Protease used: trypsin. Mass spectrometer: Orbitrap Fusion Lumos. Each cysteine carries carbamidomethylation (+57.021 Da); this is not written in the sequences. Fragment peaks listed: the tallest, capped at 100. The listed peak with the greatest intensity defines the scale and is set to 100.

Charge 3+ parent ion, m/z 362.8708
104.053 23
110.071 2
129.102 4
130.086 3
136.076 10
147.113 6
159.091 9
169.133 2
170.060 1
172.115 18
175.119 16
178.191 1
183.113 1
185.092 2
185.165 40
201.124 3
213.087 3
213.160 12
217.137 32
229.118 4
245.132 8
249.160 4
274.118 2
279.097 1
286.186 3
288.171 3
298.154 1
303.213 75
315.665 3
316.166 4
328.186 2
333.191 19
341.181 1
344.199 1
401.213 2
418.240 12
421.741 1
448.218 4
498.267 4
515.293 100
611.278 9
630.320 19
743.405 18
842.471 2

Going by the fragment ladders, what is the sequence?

Neutral mass 1085.591 Da (precursor m/z 362.8708, 3+).

y series, C-terminal end first, starting from the mass of water plus a proton (19.018):
y1 175.119: +156.101 = R
y2 303.213: +128.094 = K
y3 418.240: +115.027 = D
y4 515.293: +97.053 = P
y5 630.320: +115.027 = D
y6 743.405: +113.085 = L/I
y7 842.471: +99.066 = V
From: last y ion; to: whole peptide (MH+); difference: 244.13 = a gap consistent with F + P, or L/I + M

In the b series, reading runs from the N-terminus and begins at a proton (1.007):
b2 245.132: +244.125 = a gap consistent with F + P, or L/I + M
b3 344.199: +99.067 = V

Together the steps give [244.125]VLDPDKR, with each open stretch written as its mass. Each L may be isoleucine.

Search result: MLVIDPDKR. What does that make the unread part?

- ML: calculated 244.125, observed 244.125
Calculated mass 1085.590 Da; observed 1085.591 Da.

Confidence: confident, 99%
Fragment matches:
104.05	imm(M)
175.12	y1
185.09	internal DP-28
185.17	internal LV-28
201.12	internal ID-28
213.09	internal DP
213.16	internal LV
217.14	a2
229.12	internal ID
245.13	b2
286.19	y2-17
303.21	y2
315.67	y5^2
328.19	internal VID
341.18	internal PDK
344.20	b3
401.21	y3-17
418.24	y3
421.74	y7^2
498.27	y4-17
515.29	y4
630.32	y5
743.41	y6
842.47	y7